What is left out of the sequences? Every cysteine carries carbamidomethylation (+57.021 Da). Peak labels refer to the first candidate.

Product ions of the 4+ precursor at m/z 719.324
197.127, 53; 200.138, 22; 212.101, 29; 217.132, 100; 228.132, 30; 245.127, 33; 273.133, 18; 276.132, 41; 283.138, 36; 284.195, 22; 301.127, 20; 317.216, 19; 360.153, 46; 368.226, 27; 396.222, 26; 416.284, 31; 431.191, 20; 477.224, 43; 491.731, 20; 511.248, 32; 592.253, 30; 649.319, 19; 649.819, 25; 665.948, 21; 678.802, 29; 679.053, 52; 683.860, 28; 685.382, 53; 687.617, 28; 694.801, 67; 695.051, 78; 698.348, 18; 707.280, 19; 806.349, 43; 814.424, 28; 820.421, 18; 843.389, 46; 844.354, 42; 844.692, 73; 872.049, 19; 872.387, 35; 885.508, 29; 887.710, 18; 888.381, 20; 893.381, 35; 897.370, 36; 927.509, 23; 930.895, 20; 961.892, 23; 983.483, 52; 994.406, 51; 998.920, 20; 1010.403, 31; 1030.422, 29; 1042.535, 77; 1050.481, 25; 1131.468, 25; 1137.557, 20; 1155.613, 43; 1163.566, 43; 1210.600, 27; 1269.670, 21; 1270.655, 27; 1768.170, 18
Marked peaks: y5 at 477.224 | y6 +D at 592.253 | y7 +D at 707.280 | y8 +V at 806.349 | y10 +GM at 994.406 | y11 +H at 1131.468 | y18 2+ at 897.370 | y19 2+ +E at 961.892 | y20 2+ +H at 1030.422 | y25 3+ at 844.354 | y26 3+ +F at 893.381 | b2 +VP at 197.127 | int PFD at 360.153 | int PFDA at 431.191 | y25 3+ isotope at 844.692
Candidates: {"VPFDAATLHESSAM(+15.99)AAQHGMVDDGSGEK": 0.90}
Calculated monoisotopic mass: 2873.2596 Da; Cleavages seen: 11 of 27; Measured neutral mass: 2873.267 Da; Order not fixed by the main ion series: V1-P2, D4-L8, S11-Q17, G19-M20, G24-K28

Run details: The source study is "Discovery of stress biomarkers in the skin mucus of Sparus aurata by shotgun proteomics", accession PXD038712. Species of origin: Sparus aurata. The digestion used trypsin. The spectra were recorded on Q Exactive.